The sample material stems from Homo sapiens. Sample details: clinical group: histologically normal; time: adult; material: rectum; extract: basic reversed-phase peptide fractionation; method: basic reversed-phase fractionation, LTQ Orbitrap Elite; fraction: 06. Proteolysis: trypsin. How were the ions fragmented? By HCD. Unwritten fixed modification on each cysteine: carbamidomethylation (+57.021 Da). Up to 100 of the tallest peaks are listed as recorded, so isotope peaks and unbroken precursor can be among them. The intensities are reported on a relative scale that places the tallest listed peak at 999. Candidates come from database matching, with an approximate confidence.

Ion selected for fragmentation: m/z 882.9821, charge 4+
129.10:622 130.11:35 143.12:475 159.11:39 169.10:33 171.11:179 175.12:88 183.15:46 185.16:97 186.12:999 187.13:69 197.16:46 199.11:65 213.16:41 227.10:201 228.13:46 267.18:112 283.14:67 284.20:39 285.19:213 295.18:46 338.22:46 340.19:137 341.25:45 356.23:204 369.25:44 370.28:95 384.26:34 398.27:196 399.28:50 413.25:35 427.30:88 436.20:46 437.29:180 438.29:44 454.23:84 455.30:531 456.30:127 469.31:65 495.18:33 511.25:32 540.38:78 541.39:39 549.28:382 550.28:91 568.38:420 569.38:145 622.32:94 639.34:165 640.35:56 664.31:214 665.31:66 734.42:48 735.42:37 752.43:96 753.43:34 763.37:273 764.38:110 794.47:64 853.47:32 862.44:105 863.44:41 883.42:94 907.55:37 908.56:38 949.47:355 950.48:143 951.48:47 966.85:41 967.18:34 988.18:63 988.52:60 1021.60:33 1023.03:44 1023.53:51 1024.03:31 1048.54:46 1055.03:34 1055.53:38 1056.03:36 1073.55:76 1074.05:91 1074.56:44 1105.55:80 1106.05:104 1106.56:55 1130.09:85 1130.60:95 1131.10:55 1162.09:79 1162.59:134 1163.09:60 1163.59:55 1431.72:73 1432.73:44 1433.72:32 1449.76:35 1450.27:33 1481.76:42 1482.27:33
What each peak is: 186.12 int(GK) | 455.30 b5 | 143.12 a2 | 568.38 b6 | 549.28 y4 | 949.47 y8 | 763.37 y6 | 664.31 y5 | 285.19 int(VGK) | 356.23 b4 | 227.10 int(PE) | 398.27 int(GKVI) | 437.29 b5-H2O | 171.11 b2 | 639.34 int(PELNGK) | 569.38 b6 13C | 950.48 y8 13C | 340.19 int(IPE) | 1162.59 y10 | 456.30 b5 13C | 764.38 y6 13C | 862.44 y7 | 1106.05 y20++ 13C | 185.16 int(VI-CO) | 1130.60 y21-CH4SO++ 13C | 550.28 y4 13C | 1074.05 y20-CH4SO++ 13C | 427.30 a5 | 175.12 y1 | 1130.09 y21-CH4SO++ | 454.23 int(PELN) | 1105.55 y20++ | 1162.09 y21++ | 540.38 a6 | 1073.55 y20-CH4SO++ | 1431.72 y13 | 187.13 int(GK) 13C | 665.31 y5 13C | 199.11 int(PT) | 794.47 b8 | 640.35 int(PELNGK) 13C | 1131.10 y21-CH4SO++ 13C2 | 1163.59 y10 13C | 1106.56 y20++ 13C2 | 1023.53 y19-CH4SO++ 13C | 399.28 int(GKVI) 13C | 951.48 y8 13C2 | 1048.54 y9 | 228.13 b3 | 436.20 y3 | 338.22 b4-H2O | 341.25 int(KVI) | 1023.03 y19-CH4SO++ | 1432.73 y13 13C | 438.29 b5-H2O 13C | 1074.56 y20-CH4SO++ 13C2 | 863.44 y7 13C | 213.16 int(VI) | 541.39 a6 13C | 1055.53 y19++ 13C | 908.56 b9 13C | 907.55 b9 | 1056.03 y19++ 13C2 | 413.25 int(LNGK) | 384.26 int(VGKV) | 1055.03 y19++ | 1021.60 b10 | 511.25 int(PELNG) | 1024.03 y19-CH4SO++ 13C2
Candidates, best first:
1) AVGKVIPELNGKLTGM[Oxidation]AFRVPTANVSVVDLTCR | 0.99
Monoisotopic mass: 3527.8956 Da | Mass error: +1.0 ppm | Species: Homo sapiens